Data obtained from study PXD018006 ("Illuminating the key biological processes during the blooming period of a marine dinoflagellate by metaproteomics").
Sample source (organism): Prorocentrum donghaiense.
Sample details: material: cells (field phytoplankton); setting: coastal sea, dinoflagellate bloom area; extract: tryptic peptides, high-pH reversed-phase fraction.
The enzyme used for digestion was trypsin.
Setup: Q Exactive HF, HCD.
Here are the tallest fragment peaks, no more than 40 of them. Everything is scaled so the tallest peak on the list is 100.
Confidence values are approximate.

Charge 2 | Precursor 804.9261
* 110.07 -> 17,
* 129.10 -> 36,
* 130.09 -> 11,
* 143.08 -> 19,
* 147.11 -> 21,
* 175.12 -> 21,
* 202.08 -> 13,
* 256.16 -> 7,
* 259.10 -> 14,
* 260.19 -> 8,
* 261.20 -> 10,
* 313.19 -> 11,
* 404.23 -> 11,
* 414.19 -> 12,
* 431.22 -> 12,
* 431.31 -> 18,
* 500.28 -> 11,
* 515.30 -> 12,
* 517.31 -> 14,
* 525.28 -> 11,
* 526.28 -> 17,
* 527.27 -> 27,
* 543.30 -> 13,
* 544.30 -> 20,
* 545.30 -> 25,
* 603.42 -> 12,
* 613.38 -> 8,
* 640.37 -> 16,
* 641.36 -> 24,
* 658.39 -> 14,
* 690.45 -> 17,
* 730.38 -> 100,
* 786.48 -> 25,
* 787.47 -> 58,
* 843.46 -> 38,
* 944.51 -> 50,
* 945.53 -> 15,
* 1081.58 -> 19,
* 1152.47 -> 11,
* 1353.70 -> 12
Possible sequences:
- (+43.01)-VIGTNHTLPTQTAGR (highly likely)
Mods: carbamylation on the N-terminus | Molecular formula: C67H113N23O23 | Share of listed intensity explained: 38% | Cleavages seen: 9 of 14 | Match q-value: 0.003 | Precursor neutral mass: 1607.838 Da
Fragment ions:
m/z 110.07: Imm-H
m/z 143.08: b1
m/z 175.12: y1
m/z 256.16: b2
m/z 313.19: b3
m/z 404.23: y4
m/z 730.38: y7
m/z 843.46: y8
m/z 944.51: y9
m/z 1081.58: y10
m/z 1353.70: y13